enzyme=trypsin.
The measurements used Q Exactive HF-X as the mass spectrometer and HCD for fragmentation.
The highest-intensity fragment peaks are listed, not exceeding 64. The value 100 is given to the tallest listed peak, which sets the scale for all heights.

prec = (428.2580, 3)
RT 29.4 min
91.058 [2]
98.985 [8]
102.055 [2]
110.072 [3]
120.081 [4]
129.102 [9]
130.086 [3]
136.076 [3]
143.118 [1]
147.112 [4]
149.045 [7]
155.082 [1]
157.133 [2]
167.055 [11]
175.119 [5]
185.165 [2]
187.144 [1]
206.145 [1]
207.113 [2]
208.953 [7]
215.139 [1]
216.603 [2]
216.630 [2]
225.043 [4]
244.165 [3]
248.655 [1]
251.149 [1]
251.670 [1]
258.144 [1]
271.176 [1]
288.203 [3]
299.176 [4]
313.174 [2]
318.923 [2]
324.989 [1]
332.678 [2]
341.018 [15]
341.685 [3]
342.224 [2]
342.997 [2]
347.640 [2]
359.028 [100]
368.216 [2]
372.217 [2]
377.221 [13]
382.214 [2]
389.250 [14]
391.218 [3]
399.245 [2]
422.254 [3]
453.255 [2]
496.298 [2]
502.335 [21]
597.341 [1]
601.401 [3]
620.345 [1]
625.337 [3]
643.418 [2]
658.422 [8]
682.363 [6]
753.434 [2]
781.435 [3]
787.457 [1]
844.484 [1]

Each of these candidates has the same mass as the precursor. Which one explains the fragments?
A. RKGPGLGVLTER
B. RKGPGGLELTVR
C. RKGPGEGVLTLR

C, namely RKGPGEGVLTLR. Matches among the b and y ions: 6 for A, 6 for B and 17 for C.

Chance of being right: 99%
Fragment ions:
- 102.055: immonium E
- 175.119: y(1)
- 248.655: b(5)²⁺
- 251.670: y(4)²⁺
- 271.176: y(2)-NH3
- 288.203: y(2)
- 313.174: b(6)²⁺
- 332.678: b(7)-H2O²⁺
- 341.685: b(7)²⁺
- 342.224: b(3)
- 382.214: b(8)-H2O²⁺
- 389.250: y(3)
- 391.218: b(8)²⁺
- 422.254: precursor-H2O³⁺
- 496.298: b(5)
- 502.335: y(4)
- 601.401: y(5)
- 625.337: b(6)
- 658.422: y(6)
- 682.363: b(7)
- 753.434: a(8)
- 781.435: b(8)
- 844.484: y(8)